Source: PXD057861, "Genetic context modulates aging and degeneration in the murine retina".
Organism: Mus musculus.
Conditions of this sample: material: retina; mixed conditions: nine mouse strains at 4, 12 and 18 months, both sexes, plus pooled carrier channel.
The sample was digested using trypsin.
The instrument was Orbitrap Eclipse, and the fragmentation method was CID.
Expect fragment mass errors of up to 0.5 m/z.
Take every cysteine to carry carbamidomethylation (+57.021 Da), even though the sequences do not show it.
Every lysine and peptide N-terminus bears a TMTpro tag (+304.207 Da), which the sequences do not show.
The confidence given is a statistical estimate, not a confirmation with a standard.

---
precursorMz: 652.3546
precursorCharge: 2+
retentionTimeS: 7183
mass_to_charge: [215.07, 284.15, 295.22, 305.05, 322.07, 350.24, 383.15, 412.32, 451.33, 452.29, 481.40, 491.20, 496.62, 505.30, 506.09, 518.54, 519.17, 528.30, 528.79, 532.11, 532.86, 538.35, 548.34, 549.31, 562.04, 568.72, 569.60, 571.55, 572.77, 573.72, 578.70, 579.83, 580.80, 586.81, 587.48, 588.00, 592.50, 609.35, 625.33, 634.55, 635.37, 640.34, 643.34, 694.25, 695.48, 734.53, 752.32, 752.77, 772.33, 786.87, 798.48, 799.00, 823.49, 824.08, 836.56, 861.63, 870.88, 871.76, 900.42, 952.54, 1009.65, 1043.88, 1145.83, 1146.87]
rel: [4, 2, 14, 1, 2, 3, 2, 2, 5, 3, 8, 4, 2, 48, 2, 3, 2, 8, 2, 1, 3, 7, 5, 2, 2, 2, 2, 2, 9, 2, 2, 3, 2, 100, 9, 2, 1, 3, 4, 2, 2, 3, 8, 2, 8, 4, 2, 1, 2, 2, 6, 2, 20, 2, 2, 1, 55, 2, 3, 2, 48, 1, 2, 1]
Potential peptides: {"VQYQWYL": "98%"}
PTMs: only the fixed ones; Monoisotopic mass: 1302.6933 Da; Precursor error: +1.0 ppm; Share of listed intensity explained: 24%; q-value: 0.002; Source protein: NADH dehydrogenase [ubiquinone] 1 alpha subcomplex subunit 1 (Ndufa1, O35683); Residues: 41-47; Organism: Mus musculus; Measured neutral mass: 1302.695 Da; Specificity: one end was not made by the enzyme; Residues whose order the peaks leave open: Q2-Y3, Y6-L7
Peak labels: 295.22 y2 | 481.40 y3 | 609.35 y4 | 643.34 prec-H2O 2+ | 695.48 b3 | 823.49 b4 | 900.42 y6 | 1009.65 b5